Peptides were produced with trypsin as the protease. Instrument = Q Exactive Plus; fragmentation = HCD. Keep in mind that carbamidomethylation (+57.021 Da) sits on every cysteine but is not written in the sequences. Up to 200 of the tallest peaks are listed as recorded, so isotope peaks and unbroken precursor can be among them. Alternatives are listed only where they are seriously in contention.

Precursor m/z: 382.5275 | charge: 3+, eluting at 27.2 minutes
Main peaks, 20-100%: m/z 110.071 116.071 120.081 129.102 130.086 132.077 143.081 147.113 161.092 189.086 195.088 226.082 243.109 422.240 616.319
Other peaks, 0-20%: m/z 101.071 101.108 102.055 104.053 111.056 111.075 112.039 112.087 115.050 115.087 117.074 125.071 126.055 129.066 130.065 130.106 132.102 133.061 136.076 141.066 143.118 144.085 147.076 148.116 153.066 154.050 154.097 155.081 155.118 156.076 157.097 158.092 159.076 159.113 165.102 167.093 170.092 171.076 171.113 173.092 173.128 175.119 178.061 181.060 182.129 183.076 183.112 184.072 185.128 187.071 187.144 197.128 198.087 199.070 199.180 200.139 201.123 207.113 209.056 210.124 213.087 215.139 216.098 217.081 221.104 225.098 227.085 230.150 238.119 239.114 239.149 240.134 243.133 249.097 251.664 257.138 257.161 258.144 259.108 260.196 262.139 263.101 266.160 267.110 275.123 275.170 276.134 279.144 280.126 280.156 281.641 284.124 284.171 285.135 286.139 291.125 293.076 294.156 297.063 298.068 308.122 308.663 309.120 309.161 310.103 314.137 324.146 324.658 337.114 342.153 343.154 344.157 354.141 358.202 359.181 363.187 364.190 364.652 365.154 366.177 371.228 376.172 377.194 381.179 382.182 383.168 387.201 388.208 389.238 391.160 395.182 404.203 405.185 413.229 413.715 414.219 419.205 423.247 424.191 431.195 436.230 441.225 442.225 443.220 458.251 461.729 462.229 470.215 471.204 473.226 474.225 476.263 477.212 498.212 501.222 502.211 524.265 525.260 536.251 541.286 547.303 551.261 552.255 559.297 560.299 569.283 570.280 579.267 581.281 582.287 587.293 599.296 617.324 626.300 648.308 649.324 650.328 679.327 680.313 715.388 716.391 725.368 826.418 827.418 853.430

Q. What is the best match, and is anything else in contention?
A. STNQVGHFQK (0.99)

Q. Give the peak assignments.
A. 101.071 -> imm Q, 101.108 -> imm K, 110.071 -> imm H, 111.075 -> imm H isotope, 120.081 -> imm F, 129.102 -> y1-18, 130.086 -> y1-17, 130.106 -> y1-18 isotope, 147.113 -> y1, 148.116 -> y1 isotope, 161.092 -> a2, 171.076 -> b2-18, 189.086 -> b2, 257.161 -> y2-18, 258.144 -> y2-17, 275.170 -> y2, 280.156 -> y4^2, 294.156 -> int VGH, 308.663 -> y5^2, 342.153 -> int GHF, 343.154 -> int GHF isotope, 344.157 -> int TNQ, 358.202 -> y6^2, 413.715 -> y7-17^2, 414.219 -> y7-17^2 isotope, 422.240 -> y3, 423.247 -> y3 isotope, 441.225 -> int VGHF, 442.225 -> int VGHF isotope, 470.215 -> int GHFQ, 541.286 -> y4-18, 559.297 -> y4, 560.299 -> y4 isotope, 599.296 -> y5-17, 616.319 -> y5, 617.324 -> y5 isotope, 715.388 -> y6, 716.391 -> y6 isotope, 826.418 -> y7-17, 827.418 -> y7-17 isotope

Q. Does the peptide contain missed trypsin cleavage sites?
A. There are none.

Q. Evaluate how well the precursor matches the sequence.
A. With a calculated m/z of 382.5281, the error comes to -1.6 ppm.

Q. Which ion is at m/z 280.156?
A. m/z 280.156 is identified as y4^2, representing the last 4 residues (HFQK), charge 2+.